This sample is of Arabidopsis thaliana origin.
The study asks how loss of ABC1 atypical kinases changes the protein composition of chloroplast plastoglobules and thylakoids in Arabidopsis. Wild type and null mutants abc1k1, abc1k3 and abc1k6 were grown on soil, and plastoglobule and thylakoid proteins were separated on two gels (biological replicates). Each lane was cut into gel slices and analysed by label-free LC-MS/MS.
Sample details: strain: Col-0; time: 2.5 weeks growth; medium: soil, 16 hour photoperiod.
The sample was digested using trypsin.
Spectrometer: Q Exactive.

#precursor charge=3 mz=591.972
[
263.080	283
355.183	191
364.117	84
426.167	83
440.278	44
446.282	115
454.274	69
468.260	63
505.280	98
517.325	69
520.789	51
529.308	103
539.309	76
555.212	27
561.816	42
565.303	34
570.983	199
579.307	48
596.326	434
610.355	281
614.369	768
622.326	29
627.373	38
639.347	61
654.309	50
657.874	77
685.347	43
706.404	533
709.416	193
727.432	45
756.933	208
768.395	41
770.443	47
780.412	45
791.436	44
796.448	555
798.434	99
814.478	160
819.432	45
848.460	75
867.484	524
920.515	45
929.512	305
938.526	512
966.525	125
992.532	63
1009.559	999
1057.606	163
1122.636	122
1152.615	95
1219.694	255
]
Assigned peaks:
- y4, 539.309
- y5, 596.326
- y6, 709.416
- y7, 796.448
- y8, 867.484
- y9, 938.526
- y10, 1009.559
- y10(2+), 505.280
- y11, 1122.636
- y11(2+), 561.816
- y12, 1219.694
- y12(2+), 610.355
- b3, 426.167
- b4, 555.212
- y5-NH3, 579.307
- y9-H2O, 920.515
- y10-NH3, 992.532
Rank 1: FDYEPIAAASLGQVHR
ID confidence: likely
Other possibilities: FDYEPLAAASIGQVHR - long shot
These differ only by I and L, which have the same mass.
Likely co-fragmented peptide: M(ox)DTPSGIKDSIPAWIK [z=3] - b3 364.117, y3 446.282, y5 614.369, y8 929.512, y9 1057.606